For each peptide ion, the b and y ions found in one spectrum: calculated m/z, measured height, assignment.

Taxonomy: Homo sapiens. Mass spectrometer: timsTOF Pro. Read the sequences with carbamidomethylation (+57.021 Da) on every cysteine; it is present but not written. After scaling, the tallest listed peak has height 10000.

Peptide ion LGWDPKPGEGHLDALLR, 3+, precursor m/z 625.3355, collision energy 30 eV
357.192[2290] [b3] 401.287[2009] [y3] 419.251[2290] [y7++]
447.761[1636] [y8++] 472.219[1121] [b4] 472.324[2242] [y4]
512.283[1075] [y9++] 569.272[1776] [b5] 587.351[3130] [y5]
587.786[6123] [b11++] 589.320[10000] [y11++] 644.328[1542] [b12++]
653.367[2664] [y12++] 700.435[5000] [y6] 701.841[2150] [b13++]
701.894[4065] [y13++] 737.360[2710] [b14++] 759.407[421] [y14++]
793.902[4438] [b15++] 837.494[981] [y7] 852.447[3318] [y15++]
880.958[1355] [y16++] 894.516[1869] [y8] 980.484[2430] [b9]
1023.558[1682] [y9] 1037.505[421] [b10] 1177.632[1915] [y11]
1586.796[1401] [b15]

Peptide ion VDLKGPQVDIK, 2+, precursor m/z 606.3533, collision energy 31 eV
260.197[7954] [y2] 328.187[1085] [b3] 456.282[3013] [b4]
474.292[6987] [y4] 699.404[10000] [y6] 738.414[2771] [b7]
756.425[4216] [y7] 884.520[5542] [y8] 952.510[2529] [b9]
997.604[8916] [y9] 1065.594[3977] [b10] 1112.631[3977] [y10]

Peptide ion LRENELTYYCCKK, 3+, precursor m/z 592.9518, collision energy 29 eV
270.192[297] [b2] 275.208[943] [y2] 298.138[742] [y4++]
321.664[1991] [b5++] 378.206[795] [b6++] 379.670[2627] [y5++]
399.235[381] [b3] 428.730[1663] [b7++] 435.238[2013] [y3]
461.202[1801] [y6++] 510.261[487] [b8++] 511.725[2065] [y7++]
513.278[3284] [b4] 568.267[222] [y8++] 591.793[265] [b9++]
595.269[5171] [y4] 632.789[784] [y9++] 642.321[10000] [b5]
754.331[487] [y11++] 755.405[3433] [b6] 758.332[5352] [y5]
815.871[731] [b12++] 832.382[297] [y12++] 856.452[2468] [b7]
921.396[3220] [y6] 1019.516[1112] [b8] 1022.443[3135] [y7]
1135.527[699] [y8] 1182.579[201] [b9] 1342.610[222] [b10]
1502.640[265] [b11]

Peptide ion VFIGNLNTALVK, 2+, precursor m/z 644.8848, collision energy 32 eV
247.144[10000] [b2] 359.265[4644] [y3] 360.228[2053] [b3]
430.302[5269] [y4] 531.350[6875] [y5] 645.393[3572] [y6]
758.477[5537] [y7] 872.520[804] [y8] 929.541[2947] [y9]
930.504[3481] [b9] 1042.625[6069] [y10]

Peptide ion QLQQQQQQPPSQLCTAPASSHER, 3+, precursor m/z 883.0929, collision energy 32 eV
370.208[5254] [b3] 392.191[6060] [y7++] 427.709[10000] [y8++]
478.233[4014] [y9++] 498.267[1678] [b4] 528.253[4160] [y4]
558.249[5181] [y10++] 614.791[3430] [y11++] 615.284[6641] [y5]
626.326[657] [b5] 754.384[2847] [b6] 783.374[4600] [y7]
819.389[6494] [y15++] 854.411[3140] [y8] 882.443[1752] [b7]
883.418[4453] [y16++] 947.447[2482] [y17++] 955.459[2627] [y9]
1010.501[3213] [b8] 1011.477[2773] [y18++] 1075.506[1606] [y19++]
1107.554[2263] [b9] 1115.490[3140] [y10] 1203.564[730] [y21++]
1204.607[4307] [b10] 1228.574[1752] [y11] 1291.639[657] [b11]
1532.782[657] [b13] 1637.770[657] [y15]

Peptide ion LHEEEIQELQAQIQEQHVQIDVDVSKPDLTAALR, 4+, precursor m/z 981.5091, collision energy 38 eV
428.748[9297] [y8++] 585.846[4929] [y11++] 638.278[10000] [b5]
856.489[4648] [y8] 989.042[4507] [y18++] 1270.125[7886] [b21++]
1320.643[3381] [b11] 1401.741[3098] [y25++] 1470.223[2534] [b25++]

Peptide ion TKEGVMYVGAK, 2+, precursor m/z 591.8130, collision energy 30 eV
230.150[9629] [b2] 275.171[3518] [y3] 359.193[6387] [b3]
374.240[2686] [y4] 537.303[7686] [y5] 668.344[2871] [y6]
767.412[2500] [y7] 824.433[3057] [y8] 908.455[5093] [b8]
953.476[10000] [y9] 965.476[5000] [b9] 1036.513[3147] [b10]

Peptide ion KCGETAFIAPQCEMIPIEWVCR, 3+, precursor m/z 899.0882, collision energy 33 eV
335.150[3945] [y2] 434.218[4221] [y3] 454.221[4954] [b8++]
475.197[1743] [b4] 480.242[8989] [y7++] 489.739[3853] [b9++]
536.784[7158] [y8++] 576.245[5044] [b5] 602.295[7246] [b11++]
602.304[4495] [y9++] 620.297[7983] [y4] 647.282[4587] [b6]
682.310[4863] [b12++] 746.832[5044] [b13++] 746.841[1926] [y11++]
749.340[4678] [y5] 794.350[3853] [b7] 812.352[4771] [b14++]
859.397[5596] [y13++] 862.424[5688] [y6] 868.894[7432] [b15++]
894.915[7891] [y14++] 907.434[826] [b8] 951.457[1743] [y15++]
959.477[10000] [y7] 973.962[5781] [b17++] 978.471[5044] [b9]
1038.484[3762] [b18++] 1072.561[4036] [y8] 1075.524[3394] [b10]
1131.523[4036] [b19++] 1203.583[1926] [b11] 1203.601[2294] [y9]
1332.644[5322] [y10] 1492.656[2202] [b13] 1492.675[4312] [y11]
1620.733[2018] [y12]

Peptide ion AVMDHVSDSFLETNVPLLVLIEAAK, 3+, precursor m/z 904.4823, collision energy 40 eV
289.187[2712] [y3] 418.230[2416] [y4] 531.314[1737] [y5]
533.847[6948] [y10++] 545.237[2542] [b10++] 554.239[1610] [b5]
583.381[2416] [y11++] 601.779[2668] [b11++] 640.403[381] [y12++]
644.398[3262] [y6] 653.308[1567] [b6] 666.300[3687] [b12++]
690.927[1102] [y13++] 716.824[1610] [b13++] 740.340[381] [b7]
743.466[2246] [y7] 773.846[847] [b14++] 823.380[1356] [b15++]
855.367[1271] [b8] 856.550[2627] [y8] 942.399[1949] [b9]
969.634[2668] [y9] 1034.525[466] [b19++] 1066.687[10000] [y10]
1089.467[3052] [b10] 1091.067[3687] [b20++] 1165.755[1187] [y11]
1202.551[1949] [b11] 1279.798[381] [y12] 1331.594[381] [b12]
1380.846[1440] [y13] 1432.641[1483] [b13] 1546.684[1526] [b14]
1645.753[890] [b15]

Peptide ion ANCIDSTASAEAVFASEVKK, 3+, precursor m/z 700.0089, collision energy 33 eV
275.208[5000] [y2] 346.118[9902] [b3] 374.276[5864] [y3]
454.266[10000] [y8++] 459.202[865] [b4] 503.319[5576] [y4]
554.306[4712] [y10++] 574.229[4326] [b5] 589.824[4424] [y11++]
590.351[2981] [y5] 633.340[6152] [y12++] 661.388[4038] [y6]
668.859[3750] [y13++] 719.383[4614] [y14++] 762.899[6440] [y15++]
808.456[4905] [y7] 820.412[5000] [y16++] 833.346[2019] [b8]
876.954[6152] [y17++] 907.525[2500] [y8] 956.970[5674] [y18++]
978.562[865] [y9] 991.415[3174] [b10] 1107.604[2981] [y10]
1178.642[3750] [y11] 1265.674[2981] [y12] 1290.563[1058] [b13]
1336.711[5674] [y13] 1524.790[1058] [y15]

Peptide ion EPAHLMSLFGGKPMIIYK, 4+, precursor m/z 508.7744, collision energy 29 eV
310.176[6021] [y2] 382.722[10000] [y6++] 423.260[2615] [y3]
503.791[4204] [y9++] 536.344[6138] [y4] 764.438[5908] [y6]
892.532[7388] [y7] 1006.575[4092] [y9]

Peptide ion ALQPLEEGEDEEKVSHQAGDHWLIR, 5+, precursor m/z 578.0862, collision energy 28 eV
401.287[3333] [y3] 587.366[1305] [y4] 616.818[9565] [y10++]
660.334[5796] [y11++] 709.868[10000] [y12++] 724.425[5361] [y5]
784.378[3914] [b14++] 896.474[6230] [y7] 967.511[5508] [y8]
1053.504[4639] [y18++] 1118.025[4927] [y19++] 1319.660[2610] [y11]

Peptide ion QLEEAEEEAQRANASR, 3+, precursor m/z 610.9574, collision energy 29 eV
437.236[6401] [y8++] 501.757[5601] [y9++] 566.279[10000] [y10++]
630.800[7734] [y11++] 666.319[7065] [y12++] 730.840[5864] [y13++]
795.361[6133] [y14++]